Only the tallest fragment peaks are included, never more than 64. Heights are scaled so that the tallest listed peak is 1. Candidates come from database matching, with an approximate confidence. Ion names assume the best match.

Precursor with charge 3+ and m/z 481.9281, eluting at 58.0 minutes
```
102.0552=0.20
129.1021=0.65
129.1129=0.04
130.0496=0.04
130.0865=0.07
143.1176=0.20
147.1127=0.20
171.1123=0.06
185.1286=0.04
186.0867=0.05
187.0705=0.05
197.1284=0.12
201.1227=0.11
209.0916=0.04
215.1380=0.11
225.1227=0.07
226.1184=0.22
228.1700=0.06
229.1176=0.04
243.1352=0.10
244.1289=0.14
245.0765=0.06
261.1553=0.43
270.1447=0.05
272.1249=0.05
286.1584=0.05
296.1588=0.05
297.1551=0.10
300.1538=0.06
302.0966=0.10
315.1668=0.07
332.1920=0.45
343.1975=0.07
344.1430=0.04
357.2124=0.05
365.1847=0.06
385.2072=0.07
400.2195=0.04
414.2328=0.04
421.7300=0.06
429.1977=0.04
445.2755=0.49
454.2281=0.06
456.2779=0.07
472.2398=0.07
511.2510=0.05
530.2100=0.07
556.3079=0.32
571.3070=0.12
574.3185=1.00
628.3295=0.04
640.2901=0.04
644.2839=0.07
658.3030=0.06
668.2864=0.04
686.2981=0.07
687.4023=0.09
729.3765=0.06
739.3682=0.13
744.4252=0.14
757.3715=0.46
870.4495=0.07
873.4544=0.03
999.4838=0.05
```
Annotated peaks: 147.1127 y1; 261.1553 y2; 332.1920 y3; 445.2755 y4; 574.3185 y5; 687.4023 y6; 744.4252 y7; 228.1700 b2; 343.1975 b3; 456.2779 b4; 571.3070 b5; 286.1584 b5++; 757.3715 b7; 870.4495 b8; 129.1021 y1-H2O; 130.0865 y1-NH3; 244.1289 y2-NH3; 315.1668 y3-NH3; 556.3079 y5-H2O; 729.3765 a7; 143.1176 internal GI-CO; 171.1123 internal GI; 185.1286 internal LA; 186.0867 internal AN; 187.0705 internal EG; 201.1227 internal DI-CO; 215.1380 internal IE-CO; 225.1227 internal IE-H2O; 229.1176 internal DI; 243.1352 internal IE; 245.0765 internal DE; 300.1538 internal EGI; 302.0966 internal DEG; 344.1430 internal DID; 357.2124 internal KDI; 429.1977 internal EGIE; 472.2398 internal KDID; 102.0552 imm. E
What it could be:
#1 VKDIDEGIELANK - 99%
Molecular formula: C62H106N16O23 | Precursor error: +0.6 ppm | From protein: Malonate-semialdehyde dehydrogenase (iolA, A0ABN3Z6U2) | Position in protein: 395-407 | Taxon: Bacillus atrophaeus | Measured neutral mass: 1442.762 Da

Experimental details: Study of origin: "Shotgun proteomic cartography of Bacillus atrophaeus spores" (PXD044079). Derived from Bacillus atrophaeus ATCC 9372. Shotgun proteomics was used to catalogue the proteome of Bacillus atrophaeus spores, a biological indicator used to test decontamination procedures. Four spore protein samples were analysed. Conditions of this sample: strain: ATCC 9372; material: spores; extract: SDS-PAGE single band, trypsin digest. Enzyme used for proteolysis: trypsin. Instrument of acquisition: Q Exactive HF.